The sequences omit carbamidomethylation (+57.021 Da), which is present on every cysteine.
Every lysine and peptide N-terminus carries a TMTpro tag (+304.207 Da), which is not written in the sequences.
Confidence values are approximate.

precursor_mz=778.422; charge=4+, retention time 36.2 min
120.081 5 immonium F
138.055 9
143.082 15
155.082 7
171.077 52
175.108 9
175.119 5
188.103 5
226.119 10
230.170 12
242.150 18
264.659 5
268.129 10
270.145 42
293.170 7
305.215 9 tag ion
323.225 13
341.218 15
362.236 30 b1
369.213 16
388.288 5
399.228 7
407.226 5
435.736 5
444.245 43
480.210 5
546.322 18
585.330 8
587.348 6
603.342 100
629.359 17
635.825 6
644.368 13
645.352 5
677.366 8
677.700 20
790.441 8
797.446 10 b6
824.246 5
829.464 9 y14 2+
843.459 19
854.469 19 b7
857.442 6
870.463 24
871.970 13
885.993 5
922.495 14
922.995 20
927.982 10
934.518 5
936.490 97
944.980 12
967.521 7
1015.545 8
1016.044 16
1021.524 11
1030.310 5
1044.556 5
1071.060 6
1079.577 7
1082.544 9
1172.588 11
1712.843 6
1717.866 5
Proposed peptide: GPPGSPGLQGFPGITPPSNISGAPGDK
ID confidence: low
Lower-ranked matches: none
Measured neutral mass: 3109.659 Da

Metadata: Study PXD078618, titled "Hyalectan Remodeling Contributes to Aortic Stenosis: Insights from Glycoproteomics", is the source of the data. Source species: Homo sapiens. Sample conditions: material: aortic valve leaflet; extract: guanidine HCl extract, glycopeptide enriched (HILIC-Z); multiplexed groups: control valve, noncalcified and calcified regions of diseased valve, pooled reference. The protease used was trypsin. The spectra come from Orbitrap Ascend, and fragmentation was by HCD.